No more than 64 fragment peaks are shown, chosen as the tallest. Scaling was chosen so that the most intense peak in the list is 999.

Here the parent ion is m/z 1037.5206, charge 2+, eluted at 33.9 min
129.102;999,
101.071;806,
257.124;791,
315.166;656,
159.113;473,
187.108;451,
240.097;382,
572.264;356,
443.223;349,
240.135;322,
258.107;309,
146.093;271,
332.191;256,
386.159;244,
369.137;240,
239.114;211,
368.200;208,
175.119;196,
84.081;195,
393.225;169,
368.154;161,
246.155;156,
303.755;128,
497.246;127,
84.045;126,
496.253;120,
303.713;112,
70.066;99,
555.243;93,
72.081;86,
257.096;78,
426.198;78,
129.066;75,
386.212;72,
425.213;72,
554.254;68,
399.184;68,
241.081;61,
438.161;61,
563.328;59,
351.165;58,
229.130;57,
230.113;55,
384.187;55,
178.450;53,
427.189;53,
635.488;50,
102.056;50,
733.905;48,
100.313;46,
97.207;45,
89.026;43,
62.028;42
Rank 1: SVQQEKPANESAQNGLFAR, 90%
PTMs: none
Chemical formula: C87H140N28O31
Theoretical neutral mass: 2073.0239 Da
Mass error: +1.3 ppm
Matched intensity: 44%
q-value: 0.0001
Taxon: Fructobacillus tropaeoli
Residues the ladder does not order: S1-V2, K6-N14, G15-L16
Ion assignments: 70.066 is immonium P; 72.081 is immonium V; 84.045 is immonium E-H2O; 84.081 is immonium K-NH3; 101.071 is immonium Q; 102.056 is immonium E; 159.113 is a(2); 175.119 is y(1); 187.108 is b(2); 229.130 is y(2)-NH3; 246.155 is y(2); 315.166 is b(3); 393.225 is y(3); 425.213 is b(4)-H2O; 426.198 is b(4)-NH3; 443.223 is b(4); 554.254 is b(5)-H2O; 555.243 is b(5)-NH3; 563.328 is y(5); 572.264 is b(5)

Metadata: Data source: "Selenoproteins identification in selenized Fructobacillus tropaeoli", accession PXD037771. The biological material was derived from Fructobacillus tropaeoli. The study examines how the lactic acid bacterium Fructobacillus tropaeoli CRL 2034 makes selenoproteins. Cells were grown with 0 or 5 ppm selenium, and their cell-free extracts were separated by size-exclusion chromatography with selenium detection by ICP-MS. The main selenium peak was then digested and analysed by shotgun proteomics. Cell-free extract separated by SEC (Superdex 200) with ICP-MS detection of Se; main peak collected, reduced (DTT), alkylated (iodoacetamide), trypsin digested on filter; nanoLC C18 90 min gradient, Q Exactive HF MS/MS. Experimental condition: strain: CRL 2034; material: cell-free extract; medium: MRSf; time: 24 h growth; extract: size-exclusion chromatography selenium peak fraction, trypsin digest. The enzyme used for digestion was trypsin. Precursors were fragmented using HCD; instrument: Q Exactive HF.